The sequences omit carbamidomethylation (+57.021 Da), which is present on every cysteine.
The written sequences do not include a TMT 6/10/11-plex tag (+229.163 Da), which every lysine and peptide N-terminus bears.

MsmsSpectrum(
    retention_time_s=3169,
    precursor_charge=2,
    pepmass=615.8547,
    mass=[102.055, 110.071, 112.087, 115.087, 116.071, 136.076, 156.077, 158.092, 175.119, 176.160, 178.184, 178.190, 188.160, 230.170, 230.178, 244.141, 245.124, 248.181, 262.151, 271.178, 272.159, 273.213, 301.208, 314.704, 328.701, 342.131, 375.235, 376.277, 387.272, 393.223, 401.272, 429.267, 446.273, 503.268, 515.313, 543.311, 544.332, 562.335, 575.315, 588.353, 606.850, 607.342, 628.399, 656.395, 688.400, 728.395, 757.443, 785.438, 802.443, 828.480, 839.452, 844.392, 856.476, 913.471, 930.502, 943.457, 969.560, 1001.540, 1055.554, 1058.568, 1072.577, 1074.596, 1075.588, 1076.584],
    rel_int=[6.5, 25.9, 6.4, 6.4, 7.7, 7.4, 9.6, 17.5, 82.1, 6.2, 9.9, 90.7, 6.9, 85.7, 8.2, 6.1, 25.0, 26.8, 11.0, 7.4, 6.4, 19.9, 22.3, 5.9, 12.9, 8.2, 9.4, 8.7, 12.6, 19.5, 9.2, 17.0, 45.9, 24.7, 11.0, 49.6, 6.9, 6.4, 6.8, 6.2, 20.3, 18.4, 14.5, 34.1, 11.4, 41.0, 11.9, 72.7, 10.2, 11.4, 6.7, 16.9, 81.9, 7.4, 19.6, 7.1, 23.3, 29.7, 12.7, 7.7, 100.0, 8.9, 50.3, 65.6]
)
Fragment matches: 102.06: imm(E) | 112.09: imm(R-NH3) | 158.09: y1-NH3 | 175.12: y1 | 230.17: tag ion | 244.14: y2-H2O | 245.12: y2-NH3 | 262.15: y2 | 272.16: internal AIS | 273.21: a1 | 301.21: b1 | 375.24: y3 | 401.27: a2 | 429.27: b2 | 446.27: y4 | 515.31: a3 | 543.31: b3 | 575.32: y5 | 606.85: parent-H2O 2+ | 607.34: parent-NH3 2+ | 628.40: a4 | 656.40: b4 | 688.40: y6 | 757.44: a5 | 785.44: b5 | 802.44: y7 | 828.48: a6 | 839.45: b6-NH3 | 856.48: b6 | 913.47: y8-NH3 | 930.50: y8 | 969.56: b7
Top hit: AQNLEAISR
Certainty: secure, 99%
Chemical formula: C49[13C]4H92N15[15N]O17; Backbone bonds with an ion: 8 of 8; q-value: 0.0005; Taxon: Homo sapiens; Order not fixed by the main ion series: none

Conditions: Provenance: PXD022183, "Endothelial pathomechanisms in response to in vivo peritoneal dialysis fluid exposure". Species: Homo sapiens. The proteins had been digested by trypsin. Run on Q Exactive, fragmented with HCD.